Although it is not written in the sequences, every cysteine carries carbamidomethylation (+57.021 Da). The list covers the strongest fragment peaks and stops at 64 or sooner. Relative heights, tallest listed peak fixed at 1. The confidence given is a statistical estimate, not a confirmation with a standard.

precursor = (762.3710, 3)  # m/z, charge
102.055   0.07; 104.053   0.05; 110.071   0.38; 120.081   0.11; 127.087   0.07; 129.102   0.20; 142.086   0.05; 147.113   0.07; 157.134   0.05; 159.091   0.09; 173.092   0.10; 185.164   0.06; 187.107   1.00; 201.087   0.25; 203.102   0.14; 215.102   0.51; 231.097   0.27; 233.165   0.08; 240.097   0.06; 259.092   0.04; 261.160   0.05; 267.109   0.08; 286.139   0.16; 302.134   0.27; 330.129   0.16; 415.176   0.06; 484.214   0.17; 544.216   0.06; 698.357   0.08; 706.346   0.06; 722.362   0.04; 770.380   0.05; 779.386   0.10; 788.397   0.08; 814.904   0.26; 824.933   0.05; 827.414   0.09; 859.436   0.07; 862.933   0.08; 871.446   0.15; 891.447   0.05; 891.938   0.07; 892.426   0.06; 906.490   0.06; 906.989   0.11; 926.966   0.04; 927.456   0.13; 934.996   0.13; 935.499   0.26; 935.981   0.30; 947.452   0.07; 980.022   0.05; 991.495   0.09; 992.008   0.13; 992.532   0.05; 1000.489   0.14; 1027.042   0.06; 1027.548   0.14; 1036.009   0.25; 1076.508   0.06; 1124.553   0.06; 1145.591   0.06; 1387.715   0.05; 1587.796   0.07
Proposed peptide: DVAEEIANYRPTLDTLHEQA - almost certain, 99%
Theoretical neutral mass: 2284.0972 Da; Precursor error: -2.6 ppm; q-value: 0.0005; From protein: Spectrin beta chain, non-erythrocytic 1 (SPTBN1, Q01082); Residues: 788-807; Protein's organism: Homo sapiens; Cleavage: one end was not made by the enzyme; Order not fixed by the main ion series: D1-V2, Y9-R10, P11-L16, H17-A20
Assigned peaks:
- 187.107: a2
- 215.102: b2
- 110.071: imm H
- 231.097: EE-CO internal
- 814.904: y14++
- 201.087: y2-NH3
- 1036.009: y18++
- 484.214: y4
- 286.139: b3
- 330.129: y3-NH3
- 871.446: y15++
- 1000.489: y17++
- 927.456: y16-NH3++
- 779.386: y13++
- 991.495: y17-H2O++
- 862.933: y15-NH3++
- 267.109: HE internal
- 102.055: imm E
- 415.176: b4
- 1124.553: y10
- 770.380: y13-H2O++
- 722.362: y12++
- 926.966: y16-H2O++
- 259.092: EE internal

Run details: Species: Homo sapiens. Experimental condition: material: brain; extract: sarkosyl-insoluble fraction; method: label-free LC-MS/MS, Q Exactive Plus. Enzyme used for proteolysis: trypsin. Fragmentation was carried out by HCD.